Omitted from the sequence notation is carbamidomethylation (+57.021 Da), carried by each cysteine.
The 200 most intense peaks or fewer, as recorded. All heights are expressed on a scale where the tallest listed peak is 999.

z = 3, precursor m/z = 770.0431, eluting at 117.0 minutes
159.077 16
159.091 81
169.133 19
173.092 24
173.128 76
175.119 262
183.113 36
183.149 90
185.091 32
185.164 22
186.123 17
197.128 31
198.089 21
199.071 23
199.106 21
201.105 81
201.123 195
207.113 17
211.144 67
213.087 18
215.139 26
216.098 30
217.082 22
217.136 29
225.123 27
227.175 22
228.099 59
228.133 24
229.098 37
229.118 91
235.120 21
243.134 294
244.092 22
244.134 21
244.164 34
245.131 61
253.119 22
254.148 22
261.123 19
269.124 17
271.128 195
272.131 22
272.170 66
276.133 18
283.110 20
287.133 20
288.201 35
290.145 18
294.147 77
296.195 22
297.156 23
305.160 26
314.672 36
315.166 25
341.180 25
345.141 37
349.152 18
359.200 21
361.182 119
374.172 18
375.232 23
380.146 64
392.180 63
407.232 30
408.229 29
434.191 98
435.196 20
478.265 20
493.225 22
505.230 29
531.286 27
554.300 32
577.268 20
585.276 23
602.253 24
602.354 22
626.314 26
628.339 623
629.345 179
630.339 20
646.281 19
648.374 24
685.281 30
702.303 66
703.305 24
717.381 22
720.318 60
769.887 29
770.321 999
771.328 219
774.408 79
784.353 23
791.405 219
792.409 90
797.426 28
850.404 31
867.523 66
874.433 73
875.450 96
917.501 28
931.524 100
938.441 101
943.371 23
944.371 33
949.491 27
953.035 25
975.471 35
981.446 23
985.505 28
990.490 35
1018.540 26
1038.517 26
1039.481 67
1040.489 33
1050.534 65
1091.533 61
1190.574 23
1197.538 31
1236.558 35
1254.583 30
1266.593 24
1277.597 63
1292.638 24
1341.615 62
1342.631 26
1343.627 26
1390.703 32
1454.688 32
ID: LMELSATVENETDTGDAGVSLR
Probability correct: 90%
PTMs: none | Formula: C94H158N26O39S | Calculated mass: 2307.0900 Da | Share of listed intensity explained: 10% | Cleavages seen: 11 of 21 | Protein match: Centrosomal protein of 170 kDa (Cep170, Q6A065) | Location: 600-621 | Residues the ladder does not order: L1-M2, L4-E11, A17-V19
Peak identities: y1 175.119, a2 217.136, b2 245.131, y2 288.201, y7²⁺ 359.200, b3 374.172, y3 375.232, y6 602.354, y7 717.381, y8 774.408, y9 875.450, y10 990.490, y11 1091.533

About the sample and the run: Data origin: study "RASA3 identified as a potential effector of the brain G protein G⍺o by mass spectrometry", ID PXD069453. Sample: Mus musculus. Sample details: material: whole brain lysate immunoprecipitate; treatment: anti-Gαo IP, GDP; dose: 100 µM nucleotide; extract: gel plug in-gel tryptic digest. enzyme=trypsin. Mass spectrometer used: Q Exactive Plus.